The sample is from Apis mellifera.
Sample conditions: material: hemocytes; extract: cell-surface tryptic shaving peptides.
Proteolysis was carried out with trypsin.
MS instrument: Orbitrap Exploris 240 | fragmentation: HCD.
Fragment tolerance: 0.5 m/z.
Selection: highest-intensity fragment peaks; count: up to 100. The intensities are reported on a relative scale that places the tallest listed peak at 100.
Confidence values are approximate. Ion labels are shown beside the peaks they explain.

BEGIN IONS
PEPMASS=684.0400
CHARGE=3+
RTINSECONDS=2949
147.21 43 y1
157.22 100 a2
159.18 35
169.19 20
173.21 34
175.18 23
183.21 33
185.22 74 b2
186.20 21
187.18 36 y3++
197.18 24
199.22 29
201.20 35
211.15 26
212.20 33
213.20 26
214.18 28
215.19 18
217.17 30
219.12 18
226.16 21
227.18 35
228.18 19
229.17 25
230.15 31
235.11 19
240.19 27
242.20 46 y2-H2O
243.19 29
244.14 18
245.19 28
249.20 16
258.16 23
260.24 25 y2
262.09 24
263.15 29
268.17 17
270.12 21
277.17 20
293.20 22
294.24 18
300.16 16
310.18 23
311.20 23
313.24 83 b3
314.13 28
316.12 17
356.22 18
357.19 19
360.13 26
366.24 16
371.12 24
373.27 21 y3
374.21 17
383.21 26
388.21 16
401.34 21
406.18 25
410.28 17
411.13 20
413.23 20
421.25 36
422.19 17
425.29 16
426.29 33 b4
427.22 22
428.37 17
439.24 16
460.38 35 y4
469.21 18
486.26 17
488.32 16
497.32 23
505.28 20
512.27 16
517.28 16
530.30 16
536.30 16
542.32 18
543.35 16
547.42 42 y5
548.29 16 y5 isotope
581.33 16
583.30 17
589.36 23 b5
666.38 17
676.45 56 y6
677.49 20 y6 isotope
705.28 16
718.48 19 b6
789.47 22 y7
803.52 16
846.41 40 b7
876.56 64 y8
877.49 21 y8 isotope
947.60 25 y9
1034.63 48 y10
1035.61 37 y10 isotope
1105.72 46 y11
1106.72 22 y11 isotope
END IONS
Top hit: AIQIYEQVASASLESSLLK (99%)
PTMs: none | Theoretical neutral mass: 2049.0994 Da | Intensity explained: 38% | Bonds covered: 17 of 18 | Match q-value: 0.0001 | Protein match: Alpha-soluble NSF attachment protein (552830, A0A7M7GZ79) | Observed mass: 2049.098 Da